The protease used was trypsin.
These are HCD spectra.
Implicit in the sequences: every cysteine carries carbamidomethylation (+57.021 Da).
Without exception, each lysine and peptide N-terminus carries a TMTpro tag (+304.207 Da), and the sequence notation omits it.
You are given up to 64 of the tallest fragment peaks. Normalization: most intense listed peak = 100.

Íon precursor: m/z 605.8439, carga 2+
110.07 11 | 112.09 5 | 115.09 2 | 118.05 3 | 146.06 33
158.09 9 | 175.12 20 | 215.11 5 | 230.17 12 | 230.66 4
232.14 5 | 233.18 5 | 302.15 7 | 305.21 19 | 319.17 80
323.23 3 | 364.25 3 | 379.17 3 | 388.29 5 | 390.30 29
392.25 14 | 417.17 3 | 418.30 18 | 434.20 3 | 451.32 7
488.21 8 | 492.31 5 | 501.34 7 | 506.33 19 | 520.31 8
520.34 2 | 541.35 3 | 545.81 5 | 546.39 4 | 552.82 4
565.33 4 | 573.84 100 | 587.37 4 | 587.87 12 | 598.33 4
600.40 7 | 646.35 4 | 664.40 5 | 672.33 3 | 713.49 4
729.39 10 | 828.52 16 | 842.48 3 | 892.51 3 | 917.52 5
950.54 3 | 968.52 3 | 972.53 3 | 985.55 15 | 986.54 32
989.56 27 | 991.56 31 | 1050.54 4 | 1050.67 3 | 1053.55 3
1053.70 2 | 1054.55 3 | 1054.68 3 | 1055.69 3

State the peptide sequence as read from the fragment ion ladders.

The precursor ion (m/z 605.8439, charge 2+) has a neutral mass of 1209.673 Da.

y-ion series, C-terminus onward, starting at 19.018 (water plus a proton):
y1 175.12: +156.10 = R
y2 232.14: +57.02 = G
y3 319.17: +87.03 = S
y4 434.20: +115.03 = D
y6 646.35: +212.15 = tentatively L/I + V, order unknown
Beyond the last y ion, up to the whole peptide (MH+): 564.33 = tentatively L/I + M(+15.99), or P + Y, after taking off the terminal +304.21, order unknown

b fragments, read from the N-terminus, starting with one proton (1.007):
b1 418.30: +417.29 = L/I with the terminal +304.21
b2 565.33: +147.03 = M(+15.99)
b3 664.40: +99.07 = V
b5 892.51: +228.11 = tentatively D + L/I, or E + V, or M + P, order unknown
Between the last b ion and the whole peptide (MH+ - H2O): 300.16 = an unread stretch

Between the cleavages of b 664.40 and y 434.20, by the precursor mass: 113.09 = L/I

Sequence matched: IM[Oxidation]VLDSGR (theoretical mass 1209.671 Da). Telling L from I takes more than these masses.

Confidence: 0.99
Fragment matches:
112.09	immonium R-NH3
158.09	y1-NH3
175.12	y1
215.11	y2-NH3
232.14	y2
302.15	y3-NH3
305.21	intact tag
319.17	y3
390.30	a1
417.17	y4-NH3
418.30	b1
434.20	y4
501.34	b2-CH4SO
565.33	b2
573.84	prec-CH4SO++
600.40	b3-CH4SO
646.35	y6
664.40	b3
713.49	b4-CH4SO
729.39	y7-CH4SO
828.52	b5-CH4SO
892.51	b5